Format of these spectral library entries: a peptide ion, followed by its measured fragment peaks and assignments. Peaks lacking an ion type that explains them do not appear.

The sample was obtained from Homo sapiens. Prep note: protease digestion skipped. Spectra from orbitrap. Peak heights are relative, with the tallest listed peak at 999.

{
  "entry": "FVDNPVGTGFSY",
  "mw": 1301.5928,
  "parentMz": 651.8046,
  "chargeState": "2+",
  "x": [120.081, 136.075, 159.075, 169.134, 177.102, 182.081, 197.129, 202.082, 205.097, 207.112, 217.098, 219.149, 230.077, 235.108, 247.143, 251.103, 254.151, 269.112, 292.128, 311.170, 355.196, 362.171, 363.166, 426.198, 448.221, 455.192, 459.188, 476.213, 556.240, 573.266, 613.263, 631.268, 655.309, 672.336, 809.372, 827.385, 830.414, 869.411, 887.418, 1017.480],
  "int": [981, 588, 21, 76, 91, 999, 40, 25, 80, 39, 17, 408, 43, 85, 165, 123, 19, 950, 73, 26, 34, 140, 31, 79, 23, 51, 45, 123, 122, 130, 85, 54, 85, 33, 52, 76, 28, 50, 62, 29],
  "ann": ["imm. F", "imm. Y", "int GT", "int PV-28", "int GF-28", "y1", "int PV", "int DN-28", "int GF", "int FS-28", "int FS-18", "a2", "int DN", "int FS", "b2", "y2-18", "int PVG", "y2", "int GFS", "int NPV", "int PVGT", "b3", "int GTGF", "int VDNP", "a4", "y4-18", "b4-17", "b4", "b5-17", "b5", "y6-18", "y6", "b6-17", "b6", "y8-18", "y8", "b8", "b9-18", "b9", "b10-17"]
}
ID confidence: confident, 99%

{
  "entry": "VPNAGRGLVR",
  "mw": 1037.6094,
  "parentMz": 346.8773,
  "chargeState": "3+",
  "x": [72.079, 86.097, 112.087, 158.092, 175.119, 212.102, 329.212, 413.237, 444.290, 640.388, 711.422, 728.451, 765.432, 825.471, 842.494, 922.525, 939.548, 1038.612],
  "int": [232, 86, 15, 16, 71, 33, 11, 39, 16, 32, 25, 102, 26, 38, 581, 128, 999, 24],
  "ann": ["imm. V", "imm. L/I", "imm. R-17", "y1-17", "y1", "int PN", "y6^2+", "y8-17^2+", "y4", "y6-17", "y7-17", "y7", "b8", "y8-17", "y8", "y9-17", "y9", "prec"]
}
ID confidence: confident, 99%

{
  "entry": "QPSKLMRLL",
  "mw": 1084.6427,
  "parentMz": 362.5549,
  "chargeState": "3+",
  "x": [84.045, 84.082, 86.097, 101.071, 104.053, 112.087, 132.102, 208.108, 209.092, 212.122, 212.614, 216.135, 221.130, 288.148, 295.140, 378.743, 384.261, 387.257, 401.233, 401.285, 412.234, 412.725, 421.240, 423.233, 424.221, 430.774, 479.301, 532.327, 536.318, 537.306, 645.409, 773.510, 860.541, 954.559, 957.592, 1085.655],
  "int": [116, 184, 772, 42, 89, 42, 73, 259, 64, 16, 14, 240, 16, 44, 49, 12, 37, 22, 31, 291, 40, 84, 14, 147, 41, 42, 36, 999, 121, 76, 430, 15, 53, 384, 59, 152],
  "ann": ["imm. Q-17", "imm. K-17", "imm. L/I", "a1", "imm. M", "imm. R-17", "y1", "b2-18", "b2-17", "b4-18^2+", "b4-17^2+", "int SK", "b4^2+", "int MR", "b3-18", "y6-17^2+", "y3-17", "y6^2+", "int LMR", "y3", "b7-18^2+", "b7-17^2+", "b7^2+", "b4-18", "b4-17", "y7^2+", "y8^2+", "y4", "b5-18", "b5-17", "y5", "y6", "y7", "b8", "y8", "prec"]
}
ID confidence: confident, 99%